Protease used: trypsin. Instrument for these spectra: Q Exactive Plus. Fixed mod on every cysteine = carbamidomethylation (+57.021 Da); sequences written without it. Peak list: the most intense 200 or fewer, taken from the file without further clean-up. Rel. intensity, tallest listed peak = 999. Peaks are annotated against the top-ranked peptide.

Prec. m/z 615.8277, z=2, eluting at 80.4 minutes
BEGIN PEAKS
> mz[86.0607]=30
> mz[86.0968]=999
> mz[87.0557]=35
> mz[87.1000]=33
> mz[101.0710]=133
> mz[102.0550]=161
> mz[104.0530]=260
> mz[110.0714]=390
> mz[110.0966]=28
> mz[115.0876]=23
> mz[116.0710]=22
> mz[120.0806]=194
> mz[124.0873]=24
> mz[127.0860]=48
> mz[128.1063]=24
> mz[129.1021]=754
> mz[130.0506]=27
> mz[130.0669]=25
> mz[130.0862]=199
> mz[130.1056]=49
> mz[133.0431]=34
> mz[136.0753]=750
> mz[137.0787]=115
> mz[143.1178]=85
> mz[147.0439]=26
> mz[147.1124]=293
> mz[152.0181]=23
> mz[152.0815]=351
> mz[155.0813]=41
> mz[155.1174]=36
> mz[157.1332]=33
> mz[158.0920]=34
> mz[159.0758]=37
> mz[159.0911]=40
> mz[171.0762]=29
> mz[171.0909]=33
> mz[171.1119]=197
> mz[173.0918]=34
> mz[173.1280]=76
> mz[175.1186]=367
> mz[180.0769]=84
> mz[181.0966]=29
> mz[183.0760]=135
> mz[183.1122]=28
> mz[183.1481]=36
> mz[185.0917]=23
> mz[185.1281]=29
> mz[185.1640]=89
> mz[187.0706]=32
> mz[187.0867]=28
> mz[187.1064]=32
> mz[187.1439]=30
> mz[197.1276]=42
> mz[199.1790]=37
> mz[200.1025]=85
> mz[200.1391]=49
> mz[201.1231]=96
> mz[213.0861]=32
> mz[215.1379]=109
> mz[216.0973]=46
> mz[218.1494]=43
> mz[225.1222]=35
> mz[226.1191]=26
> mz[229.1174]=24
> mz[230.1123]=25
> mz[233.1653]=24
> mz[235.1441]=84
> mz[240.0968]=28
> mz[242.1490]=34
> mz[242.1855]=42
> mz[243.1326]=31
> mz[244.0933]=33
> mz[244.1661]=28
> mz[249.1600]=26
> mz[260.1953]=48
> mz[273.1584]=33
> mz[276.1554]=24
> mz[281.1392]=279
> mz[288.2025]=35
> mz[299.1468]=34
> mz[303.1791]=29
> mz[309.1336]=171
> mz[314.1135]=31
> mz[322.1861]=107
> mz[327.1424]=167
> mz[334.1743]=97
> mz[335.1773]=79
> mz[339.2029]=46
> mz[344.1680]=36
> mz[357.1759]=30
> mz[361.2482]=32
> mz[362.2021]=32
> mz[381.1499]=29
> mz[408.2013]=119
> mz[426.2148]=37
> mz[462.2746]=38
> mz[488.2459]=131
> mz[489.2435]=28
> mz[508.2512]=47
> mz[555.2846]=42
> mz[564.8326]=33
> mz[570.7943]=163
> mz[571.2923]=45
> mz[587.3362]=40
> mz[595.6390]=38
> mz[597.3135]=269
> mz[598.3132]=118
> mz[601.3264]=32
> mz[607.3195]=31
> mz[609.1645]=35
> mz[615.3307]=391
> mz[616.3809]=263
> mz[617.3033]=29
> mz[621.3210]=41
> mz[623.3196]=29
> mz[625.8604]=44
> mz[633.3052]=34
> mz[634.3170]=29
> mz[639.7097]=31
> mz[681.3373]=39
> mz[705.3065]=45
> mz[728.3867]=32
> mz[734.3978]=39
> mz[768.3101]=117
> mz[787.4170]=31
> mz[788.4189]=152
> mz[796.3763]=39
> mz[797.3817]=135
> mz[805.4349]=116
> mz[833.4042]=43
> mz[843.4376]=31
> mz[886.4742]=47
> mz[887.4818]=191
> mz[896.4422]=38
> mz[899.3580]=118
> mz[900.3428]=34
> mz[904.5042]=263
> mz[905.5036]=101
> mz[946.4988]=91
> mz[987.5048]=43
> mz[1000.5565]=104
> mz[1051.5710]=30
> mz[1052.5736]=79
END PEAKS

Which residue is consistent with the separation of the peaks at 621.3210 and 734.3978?
Gap 113.0768: leucine or isoleucine (L/I), residue mass 113.0841.

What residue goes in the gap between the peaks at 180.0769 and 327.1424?
Observed difference: 147.0655. Matching residue: phenylalanine (F). Residue mass: 147.0684.

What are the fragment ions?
{"86.0968": "imm. L/I", "129.1021": "y1-H2O", "110.0714": "imm. H", "152.0815": "a1", "147.1124": "y1", "904.5042": "y9", "130.0862": "y1-NH3", "120.0806": "imm. F", "887.4818": "y9-NH3", "309.1336": "b2-H2O", "327.1424": "b2", "788.4189": "y8-NH3", "408.2013": "b3-H2O", "805.4349": "y8", "905.5036": "y9 M+1", "201.1231": "y2-NH3", "180.0769": "b1", "200.1391": "y2-H2O", "218.1494": "y2", "621.3210": "y6", "734.3978": "y7", "426.2148": "b3", "87.0557": "imm. N", "299.1468": "a2", "87.1000": "imm. L/I M+1", "787.4170": "y8-H2O", "607.3195": "parent-NH3 2+", "1051.5710": "y10"}

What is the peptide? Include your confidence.
#1 [Acetyl]-HFVALSTNTAK, probable, 90%